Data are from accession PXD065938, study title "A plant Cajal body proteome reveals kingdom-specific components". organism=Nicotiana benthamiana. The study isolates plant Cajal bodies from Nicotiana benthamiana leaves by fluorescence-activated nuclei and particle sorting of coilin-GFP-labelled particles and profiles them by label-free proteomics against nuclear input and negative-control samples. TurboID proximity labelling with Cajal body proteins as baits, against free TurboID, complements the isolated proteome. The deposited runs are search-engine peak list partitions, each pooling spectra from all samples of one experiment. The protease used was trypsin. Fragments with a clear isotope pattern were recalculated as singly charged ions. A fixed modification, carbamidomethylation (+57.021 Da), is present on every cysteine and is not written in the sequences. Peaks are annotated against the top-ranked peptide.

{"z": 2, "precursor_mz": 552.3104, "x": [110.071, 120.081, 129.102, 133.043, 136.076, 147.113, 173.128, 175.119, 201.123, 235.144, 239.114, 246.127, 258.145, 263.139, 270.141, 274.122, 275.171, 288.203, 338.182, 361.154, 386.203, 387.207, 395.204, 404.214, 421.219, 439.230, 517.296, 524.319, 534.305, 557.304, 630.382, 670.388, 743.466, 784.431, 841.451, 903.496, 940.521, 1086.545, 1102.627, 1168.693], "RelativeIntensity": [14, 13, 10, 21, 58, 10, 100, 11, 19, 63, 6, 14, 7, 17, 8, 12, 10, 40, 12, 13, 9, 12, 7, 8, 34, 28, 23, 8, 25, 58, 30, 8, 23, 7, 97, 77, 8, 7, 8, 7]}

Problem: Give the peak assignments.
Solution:
y1 +K: 147.113
y2 +Q: 275.171
y3 +E: 404.214
y4 +L: 517.296
y5 +L: 630.382
y6 +L: 743.466
y7 +C: 903.496
b2 +SI: 201.123
b3 +C: 361.154
y1-18: 129.102
y2-17: 258.145
y3-18: 386.203
a2: 173.128
int. ICL: 387.207
Imm-C(cam): 133.043

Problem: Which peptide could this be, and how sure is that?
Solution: SICLLLEQK
Assignment confidence: 99%

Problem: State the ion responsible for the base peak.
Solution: At m/z 173.128: a2, corresponding to the first 2 residues (SI), charge 1+, minus CO.

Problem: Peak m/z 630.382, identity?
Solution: It is y5 at m/z 630.382: the last 5 residues (LLEQK), charge 1+.

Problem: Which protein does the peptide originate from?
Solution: Uncharacterized protein LOC104226727 (LOC104226727, A0A1U7WS65, Nicotiana sylvestris), residues 695 to 703 (not unique: other genes encoding it, 1).

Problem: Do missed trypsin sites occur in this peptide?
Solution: Zero missed sites.